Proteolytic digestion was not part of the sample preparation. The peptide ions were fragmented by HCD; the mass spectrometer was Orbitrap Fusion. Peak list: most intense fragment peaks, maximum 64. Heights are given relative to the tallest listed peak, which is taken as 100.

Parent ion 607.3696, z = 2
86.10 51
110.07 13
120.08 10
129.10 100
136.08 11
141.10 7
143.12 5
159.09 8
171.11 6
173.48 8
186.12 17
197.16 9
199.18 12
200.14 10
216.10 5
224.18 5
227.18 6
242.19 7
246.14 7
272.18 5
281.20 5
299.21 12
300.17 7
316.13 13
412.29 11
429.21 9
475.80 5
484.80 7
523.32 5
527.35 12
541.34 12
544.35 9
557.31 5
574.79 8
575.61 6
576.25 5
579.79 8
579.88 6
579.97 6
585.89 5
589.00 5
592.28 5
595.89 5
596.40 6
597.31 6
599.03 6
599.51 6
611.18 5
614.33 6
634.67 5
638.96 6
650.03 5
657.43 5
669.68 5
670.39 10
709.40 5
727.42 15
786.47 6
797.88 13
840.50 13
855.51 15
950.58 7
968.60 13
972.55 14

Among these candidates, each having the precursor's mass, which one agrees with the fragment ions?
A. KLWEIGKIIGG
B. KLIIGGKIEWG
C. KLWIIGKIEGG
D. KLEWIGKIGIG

The answer is A. How many b and y ions does each candidate match? 13 for A, 3 for B, 4 for C and 11 for D.

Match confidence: 99%
Peak annotations: 86.10 is imm. L/I, 159.09 is imm. W, 224.18 is b2-18, 242.19 is b2, 246.14 is y3, 299.21 is internal IGK, 412.29 is internal IGKI, 429.21 is internal LWE, 475.80 is b8-18^2+, 484.80 is b8^2+, 541.34 is b9^2+, 544.35 is y6, 557.31 is b4, 657.43 is y7, 670.39 is b5, 709.40 is b6-18, 727.42 is b6, 786.47 is y8, 855.51 is b7, 950.58 is b8-18, 968.60 is b8, 972.55 is y9